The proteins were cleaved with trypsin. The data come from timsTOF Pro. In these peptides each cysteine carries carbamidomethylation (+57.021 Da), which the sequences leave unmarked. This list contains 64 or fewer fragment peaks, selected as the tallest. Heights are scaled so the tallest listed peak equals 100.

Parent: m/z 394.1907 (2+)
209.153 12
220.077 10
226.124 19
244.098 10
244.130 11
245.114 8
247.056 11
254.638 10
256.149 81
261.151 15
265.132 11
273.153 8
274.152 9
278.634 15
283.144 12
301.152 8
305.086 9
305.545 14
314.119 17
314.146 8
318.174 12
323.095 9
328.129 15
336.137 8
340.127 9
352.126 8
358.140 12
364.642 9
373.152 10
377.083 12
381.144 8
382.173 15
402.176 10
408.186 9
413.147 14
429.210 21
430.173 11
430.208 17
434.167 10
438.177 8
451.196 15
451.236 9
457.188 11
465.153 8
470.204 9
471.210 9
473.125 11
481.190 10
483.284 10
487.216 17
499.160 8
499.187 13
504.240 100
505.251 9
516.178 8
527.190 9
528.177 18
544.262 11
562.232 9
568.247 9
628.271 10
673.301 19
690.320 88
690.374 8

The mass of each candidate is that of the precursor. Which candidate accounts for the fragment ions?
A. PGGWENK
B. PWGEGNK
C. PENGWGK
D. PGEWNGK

B, PWGEGNK. Matched b and y ions by option: 2 for A, 5 for B, 1 for C and 3 for D.

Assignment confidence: 0.90
Peak annotations: y2-NH3 at 244.130, a2 at 256.149, y2 at 261.151, y3-NH3 at 301.152, y3 at 318.174, internal WGE at 373.152, y4-H2O at 429.210, internal WGEG at 430.173, b4 at 470.204, y5-NH3 at 487.216, y5 at 504.240, y6-NH3 at 673.301, y6 at 690.320